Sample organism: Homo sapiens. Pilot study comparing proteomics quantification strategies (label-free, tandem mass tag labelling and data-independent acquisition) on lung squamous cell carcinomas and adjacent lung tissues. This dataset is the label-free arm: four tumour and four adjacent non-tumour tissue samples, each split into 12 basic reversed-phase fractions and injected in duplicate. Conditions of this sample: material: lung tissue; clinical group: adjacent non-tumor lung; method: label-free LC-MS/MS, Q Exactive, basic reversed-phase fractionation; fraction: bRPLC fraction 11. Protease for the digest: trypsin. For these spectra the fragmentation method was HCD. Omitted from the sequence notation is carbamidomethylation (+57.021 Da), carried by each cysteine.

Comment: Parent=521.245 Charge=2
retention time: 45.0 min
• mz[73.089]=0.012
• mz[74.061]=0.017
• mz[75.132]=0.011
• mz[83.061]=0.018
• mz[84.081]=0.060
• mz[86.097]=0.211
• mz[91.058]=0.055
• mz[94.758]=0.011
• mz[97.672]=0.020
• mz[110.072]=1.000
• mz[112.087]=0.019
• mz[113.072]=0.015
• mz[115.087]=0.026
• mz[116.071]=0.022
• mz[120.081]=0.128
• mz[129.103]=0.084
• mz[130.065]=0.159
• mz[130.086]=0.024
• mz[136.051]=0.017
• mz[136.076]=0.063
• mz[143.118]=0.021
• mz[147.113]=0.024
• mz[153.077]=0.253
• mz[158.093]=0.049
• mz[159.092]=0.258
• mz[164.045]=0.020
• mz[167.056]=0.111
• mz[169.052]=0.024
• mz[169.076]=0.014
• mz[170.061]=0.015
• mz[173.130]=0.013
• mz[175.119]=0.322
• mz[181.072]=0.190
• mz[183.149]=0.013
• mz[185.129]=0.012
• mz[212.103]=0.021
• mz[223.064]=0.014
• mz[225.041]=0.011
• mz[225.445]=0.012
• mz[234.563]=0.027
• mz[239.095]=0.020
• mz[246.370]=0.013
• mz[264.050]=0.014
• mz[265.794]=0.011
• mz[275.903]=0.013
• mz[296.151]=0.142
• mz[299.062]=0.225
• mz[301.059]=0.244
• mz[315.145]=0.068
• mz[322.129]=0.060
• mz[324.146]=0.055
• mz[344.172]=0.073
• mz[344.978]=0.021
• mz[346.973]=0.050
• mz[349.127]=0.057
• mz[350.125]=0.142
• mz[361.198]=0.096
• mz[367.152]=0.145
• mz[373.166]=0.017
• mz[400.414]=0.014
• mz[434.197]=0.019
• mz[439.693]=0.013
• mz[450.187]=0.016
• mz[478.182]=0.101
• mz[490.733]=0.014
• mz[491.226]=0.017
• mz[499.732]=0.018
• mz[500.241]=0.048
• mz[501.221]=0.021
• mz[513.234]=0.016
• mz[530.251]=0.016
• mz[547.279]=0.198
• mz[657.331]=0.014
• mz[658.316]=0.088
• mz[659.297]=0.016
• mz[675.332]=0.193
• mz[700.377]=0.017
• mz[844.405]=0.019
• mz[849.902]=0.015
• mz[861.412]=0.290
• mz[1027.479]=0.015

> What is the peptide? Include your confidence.
(carb)-HWQWWR - almost certain, 99%

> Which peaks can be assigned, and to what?
110.072 Imm-H, 112.087 Imm-R-NH3, 153.077 a1, 158.093 y1-NH3, 159.092 Imm-W, 175.119 y1, 181.072 b1, 315.145 int WQ, 344.172 y2-NH3, 361.198 y2, 367.152 b2, 373.166 int WW, 478.182 b3-NH3, 501.221 int WQW, 530.251 y3-NH3, 547.279 y3, 658.316 y4-NH3, 675.332 y4, 861.412 y5

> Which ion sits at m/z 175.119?
At m/z 175.119 the ion is y1, which denotes the last residue (R), charge 1+.

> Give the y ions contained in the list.
y1, y2, y3, y4 and y5.